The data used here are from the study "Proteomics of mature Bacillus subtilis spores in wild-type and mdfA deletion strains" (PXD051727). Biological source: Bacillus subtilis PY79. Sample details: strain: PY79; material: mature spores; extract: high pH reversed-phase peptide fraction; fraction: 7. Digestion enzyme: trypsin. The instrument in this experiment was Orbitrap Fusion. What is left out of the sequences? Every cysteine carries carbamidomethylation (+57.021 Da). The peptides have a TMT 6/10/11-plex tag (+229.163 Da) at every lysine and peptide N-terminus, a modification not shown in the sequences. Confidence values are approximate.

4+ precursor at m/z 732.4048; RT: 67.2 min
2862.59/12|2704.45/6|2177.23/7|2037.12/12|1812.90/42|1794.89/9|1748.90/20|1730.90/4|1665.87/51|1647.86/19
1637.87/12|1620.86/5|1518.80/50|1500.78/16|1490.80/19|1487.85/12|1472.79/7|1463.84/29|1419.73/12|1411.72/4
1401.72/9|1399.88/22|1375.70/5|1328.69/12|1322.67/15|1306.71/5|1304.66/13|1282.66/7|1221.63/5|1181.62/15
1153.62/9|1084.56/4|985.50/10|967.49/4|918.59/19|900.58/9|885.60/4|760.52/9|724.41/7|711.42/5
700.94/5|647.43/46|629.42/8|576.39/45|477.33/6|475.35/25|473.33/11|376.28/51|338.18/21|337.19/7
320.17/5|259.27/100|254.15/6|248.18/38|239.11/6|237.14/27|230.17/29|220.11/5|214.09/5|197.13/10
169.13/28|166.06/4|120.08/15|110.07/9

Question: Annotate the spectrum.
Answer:
y1: 376.28
y2: 475.35
y3: 576.39
y4: 647.43
y5: 760.52
y7: 918.59
b9: 1221.63
b10: 1322.67
b11: 1419.73
b12: 1518.80
b13: 1665.87
b14: 1812.90
y4-H2O: 629.42
y7-H2O: 900.58
b10-H2O: 1304.66
b11-H2O: 1401.72
b12-H2O: 1500.78
b13-H2O: 1647.86
b14-CH4SO: 1748.90
b14-H2O: 1794.89
a12: 1490.80
a13: 1637.87
int PV-CO: 169.13
int PV: 197.13
int HT: 239.11
int PVG: 254.15
immonium H: 110.07
immonium F: 120.08
whole tag: 230.17

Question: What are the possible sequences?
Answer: VHTPHGSFETPVFM[Oxidation]PVGTLATVK (prob. 99%)

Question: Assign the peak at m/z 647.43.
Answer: m/z 647.43 is labelled y4, which refers to the last 4 residues (ATVK), charge 1+.

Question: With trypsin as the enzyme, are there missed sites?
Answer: None.